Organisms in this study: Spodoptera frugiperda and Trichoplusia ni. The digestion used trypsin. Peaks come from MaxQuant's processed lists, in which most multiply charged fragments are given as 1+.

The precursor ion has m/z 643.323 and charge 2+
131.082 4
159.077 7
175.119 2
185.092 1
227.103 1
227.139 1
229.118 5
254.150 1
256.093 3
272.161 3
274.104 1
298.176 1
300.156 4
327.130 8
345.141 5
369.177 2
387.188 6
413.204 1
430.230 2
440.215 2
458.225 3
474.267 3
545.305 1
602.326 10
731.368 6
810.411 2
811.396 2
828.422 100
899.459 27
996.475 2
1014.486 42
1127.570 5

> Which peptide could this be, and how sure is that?
SAIDAPEGAGLER (confidence 0.99)

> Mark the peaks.
175.119 [y1]; 474.267 [y4]; 545.305 [y5]; 602.326 [y6]; 731.368 [y7]; 828.422 [y8]; 899.459 [y9]; 1014.486 [y10]; 1127.570 [y11]; 159.077 [b2]; 272.161 [b3]; 387.188 [b4]; 458.225 [b5]; 810.411 [y8-H2O]; 811.396 [y8-NH3]; 996.475 [y10-H2O]; 254.150 [b3-H2O]; 369.177 [b4-H2O]; 440.215 [b5-H2O]; 131.082 [a2]; 430.230 [a5]; 227.103 [internal PE]; 229.118 [internal ID]; 300.156 [internal AID]